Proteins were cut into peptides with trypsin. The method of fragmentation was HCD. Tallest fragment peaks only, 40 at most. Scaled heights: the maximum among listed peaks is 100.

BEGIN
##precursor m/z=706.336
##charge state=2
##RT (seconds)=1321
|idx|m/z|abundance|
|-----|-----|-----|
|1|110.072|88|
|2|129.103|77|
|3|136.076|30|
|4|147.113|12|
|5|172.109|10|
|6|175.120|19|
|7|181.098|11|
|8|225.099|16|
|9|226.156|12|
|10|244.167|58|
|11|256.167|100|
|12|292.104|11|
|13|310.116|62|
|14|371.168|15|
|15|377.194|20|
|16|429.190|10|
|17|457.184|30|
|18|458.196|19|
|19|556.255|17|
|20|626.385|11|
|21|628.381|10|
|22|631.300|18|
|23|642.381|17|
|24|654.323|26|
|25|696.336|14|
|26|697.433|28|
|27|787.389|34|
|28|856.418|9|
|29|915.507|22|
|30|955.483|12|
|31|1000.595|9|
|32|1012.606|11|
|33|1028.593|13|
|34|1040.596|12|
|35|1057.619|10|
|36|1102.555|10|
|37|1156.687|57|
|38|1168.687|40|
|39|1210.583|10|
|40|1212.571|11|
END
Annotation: y4+ (371.168), y5+ +S (458.196), y7+ +PV (654.323), y9+ +TT (856.418), y10+ +V (955.483), y11+ +F (1102.555), b3+ +DGH (310.116), b4+ +F (457.184), b5+ +V (556.255), b3-H2O+ (292.104), a4+ (429.190), imm(H) (110.072)
Sequences that fit:
1) DGHFVTTPVSHSGA [very likely]
Modified residues: none
Chemical formula: C61H90N18O21
Share of listed intensity explained: 31%
Cleavages seen: 6 of 13
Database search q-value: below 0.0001
Neutral mass: 1410.657 Da
Order taken from the database: D1-H3, P8-V9, H11-A14